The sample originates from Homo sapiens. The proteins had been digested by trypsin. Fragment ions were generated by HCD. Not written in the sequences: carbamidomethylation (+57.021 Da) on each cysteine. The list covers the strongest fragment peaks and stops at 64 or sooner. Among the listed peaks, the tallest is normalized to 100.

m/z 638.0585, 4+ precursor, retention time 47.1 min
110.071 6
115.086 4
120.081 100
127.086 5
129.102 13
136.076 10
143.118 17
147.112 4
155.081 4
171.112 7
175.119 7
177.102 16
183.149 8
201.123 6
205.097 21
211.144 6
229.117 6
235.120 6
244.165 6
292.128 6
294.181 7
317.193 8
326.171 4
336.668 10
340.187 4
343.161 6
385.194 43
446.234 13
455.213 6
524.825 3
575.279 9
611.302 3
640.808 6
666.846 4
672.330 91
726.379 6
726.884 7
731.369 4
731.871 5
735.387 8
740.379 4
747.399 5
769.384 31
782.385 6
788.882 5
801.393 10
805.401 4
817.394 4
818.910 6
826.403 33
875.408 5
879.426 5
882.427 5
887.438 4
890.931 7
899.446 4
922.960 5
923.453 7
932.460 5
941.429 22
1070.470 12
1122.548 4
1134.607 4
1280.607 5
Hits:
1. FGSADNIAHLKDPLEDGPPEEAAR (99%)
Calculated mass: 2548.2194 Da; Precursor mass error: -5.7 ppm; Protein: Transmembrane and coiled-coil domains protein 2 (TMCC2, O75069); Protein positions: 436-459; Protein's organism: Homo sapiens; Neutral mass: 2548.205 Da; Order taken from the database: A4-I7, L10-D12, P13-L14
Ions assigned:
| m/z | ion |
|---|---|
| 110.07 | immonium H |
| 120.08 | immonium F |
| 127.09 | internal-GP-CO |
| 155.08 | internal-GP |
| 175.12 | y1+ |
| 177.10 | a2+ |
| 183.15 | internal-PL-CO |
| 205.10 | b2+ |
| 211.14 | internal-PL |
| 292.13 | b3+ |
| 317.19 | y3+ |
| 326.17 | internal-DPL |
| 336.67 | y6++ |
| 340.19 | internal-PLE |
| 343.16 | internal-DNI |
| 385.19 | y7++ |
| 446.23 | y4+ |
| 455.21 | internal-DPLE |
| 575.28 | y5+ |
| 640.81 | y12++ |
| 672.33 | y6+ |
| 731.37 | b14-H2O++ |
| 731.87 | b14-NH3++ |
| 740.38 | b14++ |
| 769.38 | y7+ |
| 782.39 | y22+++ |
| 801.39 | y23+++ |
| 818.91 | y15++ |
| 826.40 | y8+ |
| 887.44 | y16++ |
| 890.93 | b17++ |
| 922.96 | y17++ |
| 941.43 | y9+ |
| 1070.47 | y10+ |
| 1280.61 | y12+ |